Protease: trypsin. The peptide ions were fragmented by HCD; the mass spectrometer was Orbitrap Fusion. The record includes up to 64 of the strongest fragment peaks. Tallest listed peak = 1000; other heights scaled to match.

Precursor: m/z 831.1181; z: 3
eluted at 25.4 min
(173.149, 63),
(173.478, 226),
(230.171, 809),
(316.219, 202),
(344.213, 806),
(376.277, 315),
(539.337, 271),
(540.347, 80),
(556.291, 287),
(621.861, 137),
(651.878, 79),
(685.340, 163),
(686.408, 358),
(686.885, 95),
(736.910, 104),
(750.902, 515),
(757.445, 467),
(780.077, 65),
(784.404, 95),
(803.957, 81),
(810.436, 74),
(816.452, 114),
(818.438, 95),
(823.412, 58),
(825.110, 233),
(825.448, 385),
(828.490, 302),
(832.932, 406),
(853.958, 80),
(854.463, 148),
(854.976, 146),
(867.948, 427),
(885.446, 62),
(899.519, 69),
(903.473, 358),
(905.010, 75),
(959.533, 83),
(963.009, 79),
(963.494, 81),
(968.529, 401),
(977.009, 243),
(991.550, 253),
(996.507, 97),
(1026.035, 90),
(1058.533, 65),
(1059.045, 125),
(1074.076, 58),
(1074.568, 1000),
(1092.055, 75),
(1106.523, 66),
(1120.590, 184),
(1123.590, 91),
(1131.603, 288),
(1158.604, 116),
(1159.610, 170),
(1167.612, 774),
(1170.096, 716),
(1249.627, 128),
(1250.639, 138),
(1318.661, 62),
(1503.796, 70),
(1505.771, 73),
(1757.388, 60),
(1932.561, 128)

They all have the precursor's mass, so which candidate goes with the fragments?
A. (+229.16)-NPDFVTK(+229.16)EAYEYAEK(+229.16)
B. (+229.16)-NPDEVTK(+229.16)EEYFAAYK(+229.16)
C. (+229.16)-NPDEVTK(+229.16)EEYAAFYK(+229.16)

C = (+229.16)-NPDEVTK(+229.16)EEYAAFYK(+229.16). For the b and y ions, the match counts are 8 for A, 20 for B and 24 for C.

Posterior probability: 0.99
Matched peaks: 230.171 tag ion | 316.219 a1 | 344.213 b1 | 376.277 y1 | 539.337 y2 | 556.291 b3 | 621.861 b7++ | 685.340 b4 | 686.408 y3 | 750.902 b9++ | 757.445 y4 | 784.404 b5 | 803.957 y9++ | 823.412 b10-H2O++ | 825.110 precursor-H2O+++ | 825.448 precursor-NH3+++ | 828.490 y5 | 854.463 y10++ | 867.948 b11++ | 885.446 b6 | 903.473 b12++ | 959.533 y12-H2O++ | 968.529 y12++ | 977.009 b13++ | 991.550 y6 | 1026.035 y13++ | 1058.533 b14++ | 1074.568 y14++ | 1120.590 y7 | 1249.627 y8 | 1250.639 y8 iso1